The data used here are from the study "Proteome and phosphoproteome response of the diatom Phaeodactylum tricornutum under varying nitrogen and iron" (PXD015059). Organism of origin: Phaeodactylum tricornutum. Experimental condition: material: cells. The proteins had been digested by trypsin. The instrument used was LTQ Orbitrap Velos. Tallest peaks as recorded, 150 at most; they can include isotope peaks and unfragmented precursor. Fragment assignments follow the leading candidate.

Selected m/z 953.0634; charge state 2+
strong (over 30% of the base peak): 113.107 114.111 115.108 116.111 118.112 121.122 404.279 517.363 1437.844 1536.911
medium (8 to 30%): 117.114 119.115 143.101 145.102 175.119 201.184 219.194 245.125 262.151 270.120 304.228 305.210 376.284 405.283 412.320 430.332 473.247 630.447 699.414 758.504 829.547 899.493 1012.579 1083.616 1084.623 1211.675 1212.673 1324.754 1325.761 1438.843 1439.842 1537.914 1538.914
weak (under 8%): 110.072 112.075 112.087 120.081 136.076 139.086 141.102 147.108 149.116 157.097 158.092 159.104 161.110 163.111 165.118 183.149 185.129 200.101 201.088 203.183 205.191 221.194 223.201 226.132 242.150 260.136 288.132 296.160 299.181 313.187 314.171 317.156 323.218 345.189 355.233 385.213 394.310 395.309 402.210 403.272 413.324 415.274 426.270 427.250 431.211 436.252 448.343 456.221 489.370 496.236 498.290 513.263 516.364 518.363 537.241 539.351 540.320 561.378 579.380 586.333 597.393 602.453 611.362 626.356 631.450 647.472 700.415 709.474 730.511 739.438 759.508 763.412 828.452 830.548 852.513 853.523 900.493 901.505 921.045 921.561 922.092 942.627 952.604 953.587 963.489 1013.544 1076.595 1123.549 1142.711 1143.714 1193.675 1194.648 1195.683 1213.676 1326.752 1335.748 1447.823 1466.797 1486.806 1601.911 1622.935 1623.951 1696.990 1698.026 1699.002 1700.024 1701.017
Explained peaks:
- 175.119: y1 +R
- 262.151: y2 +S
- 537.241: y5 +AGM[Oxidation]
- 763.412: y7 +LI
- 963.489: y9 +AE
- 404.279: b1 +[iTRAQ8plex]-V
- 517.363: b2 +L
- 630.447: b3 +L
- 758.504: b4 +Q
- 829.547: b5 +A
- 942.627: b6 +L
- 1142.711: b8 +AE
- 158.092: y1-NH3
- 245.125: y2-NH3
- 345.189: y3-CH4SO
- 402.210: y4-CH4SO
- 586.333: y6-CH4SO
- 699.414: y7-CH4SO
- 828.452: y8-CH4SO
- 899.493: y9-CH4SO
- 473.247: y9-H2O++
- 1012.579: y10-CH4SO
- 1083.616: y11-CH4SO
- 1211.675: y12-CH4SO
- 1324.754: y13-CH4SO
- 1437.844: y14-CH4SO
- 376.284: a1
- 489.370: a2
- 602.453: a3
- 730.511: a4
- 242.150: int. IAG
- 296.160: int. LAE-H2O
- 313.187: int. LQA
- 314.171: int. LAE
- 355.233: int. LLQ
- 426.270: int. LLQA
- 112.087: imm. R-NH3
- 305.210: whole tag
- 113.107: reporter
- 114.111: reporter
- 115.108: reporter
- 116.111: reporter
- 117.114: reporter
- 118.112: reporter
- 119.115: reporter
- 121.122: reporter
- 405.283: b1 M+1
- 518.363: b2 M+1
- 631.450: b3 M+1
- 700.415: y7-CH4SO M+1
- 759.508: b4 M+1
- 830.548: b5 M+1
- 900.493: y9-CH4SO M+1
- 1084.623: y11-CH4SO M+1
- 1143.714: b8 M+1
- 1212.673: y12-CH4SO M+1
- 1213.676: y12-CH4SO M+2
- 1325.761: y13-CH4SO M+1
- 1438.843: y14-CH4SO M+1
- 1439.842: y14-CH4SO M+2
Hits:
#1 [iTRAQ8plex]-VLLQALAELIAGM[Oxidation]SR (near certain)
Mods: an iTRAQ 8-plex tag on the N-terminus and oxidation on M13 | Formula: C77[13C]7H149N22[15N]O24S | Calculated mass: 1904.1072 Da | Precursor mass error: +2.7 ppm | Explained intensity: 70% | Bond coverage: 10 of 14 | Protein match: SEC7 domain-containing protein (PHATRDRAFT_54143, B7FTA4) | Protein's organism: Phaeodactylum tricornutum | Residues whose order the peaks leave open: A7-E8, A11-M13